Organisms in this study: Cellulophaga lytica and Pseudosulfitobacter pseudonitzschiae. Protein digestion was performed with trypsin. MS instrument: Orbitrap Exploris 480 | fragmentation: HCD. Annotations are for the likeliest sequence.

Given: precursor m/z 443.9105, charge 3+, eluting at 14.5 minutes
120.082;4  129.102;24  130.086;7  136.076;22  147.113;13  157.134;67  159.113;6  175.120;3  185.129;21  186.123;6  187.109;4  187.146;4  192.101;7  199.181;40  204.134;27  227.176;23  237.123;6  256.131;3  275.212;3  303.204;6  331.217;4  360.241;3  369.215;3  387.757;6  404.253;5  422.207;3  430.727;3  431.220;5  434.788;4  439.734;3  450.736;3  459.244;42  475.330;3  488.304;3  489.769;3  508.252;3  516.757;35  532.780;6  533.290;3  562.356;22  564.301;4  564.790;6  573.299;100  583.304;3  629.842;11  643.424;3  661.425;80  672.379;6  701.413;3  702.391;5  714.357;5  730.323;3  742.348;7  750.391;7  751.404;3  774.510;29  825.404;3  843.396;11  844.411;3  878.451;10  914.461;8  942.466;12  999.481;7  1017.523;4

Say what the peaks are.
147.113 y1, 204.134 y2, 303.204 y3, 404.253 y4, 533.290 y5, 459.244 y8++, 516.757 y9++, 573.299 y10++, 629.842 y11++, 185.129 b2, 129.102 y1-H2O, 130.086 y1-NH3, 186.123 y2-H2O, 187.109 y2-NH3, 564.790 y10-NH3++, 583.304 b11-H2O++, 157.134 a2, 199.181 internal LL-CO, 227.176 internal LL

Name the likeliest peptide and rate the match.
ALLDNRNETVGK
How sure: 0.99

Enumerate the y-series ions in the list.
y1, y2, y3, y4, y5, y8, y9, y10 and y11.